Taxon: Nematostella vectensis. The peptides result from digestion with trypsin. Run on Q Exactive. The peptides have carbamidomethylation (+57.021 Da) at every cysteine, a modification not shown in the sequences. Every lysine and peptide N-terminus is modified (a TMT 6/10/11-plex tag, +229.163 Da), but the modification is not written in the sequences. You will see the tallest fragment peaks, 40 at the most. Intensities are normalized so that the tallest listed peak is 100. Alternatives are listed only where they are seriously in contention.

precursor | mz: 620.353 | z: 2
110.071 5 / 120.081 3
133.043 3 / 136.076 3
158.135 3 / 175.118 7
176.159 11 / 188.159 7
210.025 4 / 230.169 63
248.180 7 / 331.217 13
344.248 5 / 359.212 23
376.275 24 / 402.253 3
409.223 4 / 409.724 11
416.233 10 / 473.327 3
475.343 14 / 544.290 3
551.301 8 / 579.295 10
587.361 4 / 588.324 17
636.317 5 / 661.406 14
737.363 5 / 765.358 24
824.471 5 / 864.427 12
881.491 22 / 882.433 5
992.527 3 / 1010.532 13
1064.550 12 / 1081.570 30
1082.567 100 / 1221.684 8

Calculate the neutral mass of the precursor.
M = (m/z − 1.00728) × 2 = 1238.691 Da.

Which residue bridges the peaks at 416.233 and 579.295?
Observed difference: 163.062. Matching residue: tyrosine (Y). Residue mass: 163.063.

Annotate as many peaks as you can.
136.08 = Imm-Y; 230.17 = intact tag; 331.22 = a1; 359.21 = b1; 376.28 = y1; 416.23 = b2; 475.34 = y2; 551.30 = a3; 579.30 = b3; 587.36 = y3-NH3; 636.32 = b4; 661.41 = y4; 737.36 = a5; 765.36 = b5; 824.47 = y5; 864.43 = b6; 881.49 = y6

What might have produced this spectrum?
EGYGEVK
P(correct): 99%

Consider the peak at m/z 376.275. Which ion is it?
The signal at m/z 376.275 corresponds to y1, namely the last residue (K), charge 1+.